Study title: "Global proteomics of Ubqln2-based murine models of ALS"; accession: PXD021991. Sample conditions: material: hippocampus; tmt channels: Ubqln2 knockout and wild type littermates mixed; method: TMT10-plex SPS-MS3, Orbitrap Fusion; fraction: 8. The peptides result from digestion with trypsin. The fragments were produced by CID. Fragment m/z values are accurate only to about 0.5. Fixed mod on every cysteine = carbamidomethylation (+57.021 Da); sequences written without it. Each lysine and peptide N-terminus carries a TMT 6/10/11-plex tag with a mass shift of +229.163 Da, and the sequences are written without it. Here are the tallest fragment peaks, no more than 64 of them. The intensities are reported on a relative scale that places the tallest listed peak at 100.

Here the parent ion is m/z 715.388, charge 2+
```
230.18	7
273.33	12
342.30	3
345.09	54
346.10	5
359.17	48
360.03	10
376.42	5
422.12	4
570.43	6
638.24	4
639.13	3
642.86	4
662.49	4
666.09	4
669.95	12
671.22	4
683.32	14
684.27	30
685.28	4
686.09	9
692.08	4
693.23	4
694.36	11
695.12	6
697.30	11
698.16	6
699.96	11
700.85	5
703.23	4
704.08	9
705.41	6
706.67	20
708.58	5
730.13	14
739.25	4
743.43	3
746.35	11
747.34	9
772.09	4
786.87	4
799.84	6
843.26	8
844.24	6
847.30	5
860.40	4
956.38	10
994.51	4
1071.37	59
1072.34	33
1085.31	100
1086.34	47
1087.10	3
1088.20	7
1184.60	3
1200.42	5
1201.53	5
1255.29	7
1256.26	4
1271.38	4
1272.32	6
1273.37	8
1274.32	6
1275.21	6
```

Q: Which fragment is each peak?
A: 359.17 y(3) +LAR, 860.40 y(7), 1085.31 y(9) +PQ, 345.09 b(1) +D, 730.13 b(4) +PQC, 843.26 b(5) +L, 956.38 b(6) +L, 1071.37 b(7) +D, 1184.60 b(8) +L, 683.32 y(6)-NH3, 360.03 y(3) M+1, 1072.34 b(7) M+1, 1086.34 y(9) M+1

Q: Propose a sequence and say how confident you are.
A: {"DPQCLLDLAR": "99%"}